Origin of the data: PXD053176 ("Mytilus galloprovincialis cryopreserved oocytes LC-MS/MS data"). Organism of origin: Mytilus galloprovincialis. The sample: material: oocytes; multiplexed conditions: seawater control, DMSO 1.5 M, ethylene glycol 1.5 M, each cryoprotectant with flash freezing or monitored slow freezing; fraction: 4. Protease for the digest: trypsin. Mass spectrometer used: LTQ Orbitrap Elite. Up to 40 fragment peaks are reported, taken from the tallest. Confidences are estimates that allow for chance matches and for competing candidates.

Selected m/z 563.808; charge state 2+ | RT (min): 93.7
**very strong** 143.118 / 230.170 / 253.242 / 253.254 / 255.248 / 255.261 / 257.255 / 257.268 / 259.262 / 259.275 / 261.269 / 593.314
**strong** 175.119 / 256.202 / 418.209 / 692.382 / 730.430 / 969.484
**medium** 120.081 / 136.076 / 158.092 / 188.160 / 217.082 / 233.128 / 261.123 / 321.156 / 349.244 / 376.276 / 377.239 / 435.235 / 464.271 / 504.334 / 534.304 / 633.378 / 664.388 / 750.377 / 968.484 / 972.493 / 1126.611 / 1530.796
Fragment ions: imm F (120.081), imm Y (136.076), y(1)-NH3 (158.092), y(1) (175.119), cleaved tag (230.170), y(2)-NH3 (321.156), a(1) (349.244), b(1) (377.239), y(3)-NH3 (418.209), y(3) (435.235), b(2) (464.271), y(4) (534.304), b(3) (593.314), a(4) (664.388), b(4) (692.382), y(6) (750.377), precursor (1126.611)
What it could be:
1. [TMT6plex]-FSEVPYR	99%
Modifications: a TMT 6/10/11-plex tag on the N-terminus; Chemical formula: C50[13C]4H80N11[15N]O14; Intensity explained: 27%; Bond coverage: 5 of 6; Source protein: Protocadherin Fat 4 (MGAL_10B050667, A0A8B6C553); Taxon: Mytilus galloprovincialis; Order not fixed by the main ion series: P5-Y6